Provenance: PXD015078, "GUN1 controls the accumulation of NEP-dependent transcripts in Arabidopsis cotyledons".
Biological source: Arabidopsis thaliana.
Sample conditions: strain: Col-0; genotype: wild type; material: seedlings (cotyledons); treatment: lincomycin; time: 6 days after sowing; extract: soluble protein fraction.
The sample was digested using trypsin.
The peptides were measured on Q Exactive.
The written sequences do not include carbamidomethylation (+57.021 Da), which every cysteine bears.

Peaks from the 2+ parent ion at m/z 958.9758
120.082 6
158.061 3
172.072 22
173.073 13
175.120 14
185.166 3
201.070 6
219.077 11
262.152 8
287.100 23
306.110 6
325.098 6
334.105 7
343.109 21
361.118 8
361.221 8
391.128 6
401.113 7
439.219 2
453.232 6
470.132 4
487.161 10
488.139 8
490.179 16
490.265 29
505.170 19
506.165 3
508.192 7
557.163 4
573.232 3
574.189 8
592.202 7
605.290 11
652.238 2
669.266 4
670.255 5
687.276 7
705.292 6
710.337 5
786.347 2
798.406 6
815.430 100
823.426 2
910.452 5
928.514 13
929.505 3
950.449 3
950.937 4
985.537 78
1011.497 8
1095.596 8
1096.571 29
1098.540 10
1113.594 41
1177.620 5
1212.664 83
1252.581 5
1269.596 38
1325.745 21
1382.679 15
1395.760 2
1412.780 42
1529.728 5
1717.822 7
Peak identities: 175.120 (y1) | 262.152 (y2) | 361.221 (y3) | 490.265 (y4) | 605.290 (y5) | 815.430 (y7) | 928.514 (y8) | 985.537 (y9) | 1113.594 (y10) | 1212.664 (y11) | 1325.745 (y12) | 1412.780 (y13) | 172.072 (b2) | 287.100 (b3) | 505.170 (b4) | 592.202 (b5) | 705.292 (b6) | 798.406 (y7-NH3) | 1096.571 (y10-NH3) | 1395.760 (y13-NH3) | 487.161 (b4-H2O) | 488.139 (b4-NH3) | 574.189 (b5-H2O) | 687.276 (b6-H2O) | 786.347 (b7-H2O) | 306.110 (internal W[Dioxidation]S) | 334.105 (internal DW[Dioxidation]) | 391.128 (internal GDW[Dioxidation])
Leading candidate: NGDW[Dioxidation]SIVQGLPIDEVSR
P(correct): 90%
Theoretical neutral mass: 1915.9276 Da; Mass error: +4.9 ppm; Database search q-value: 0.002; Residues the ladder does not order: N1-G2, P11-I12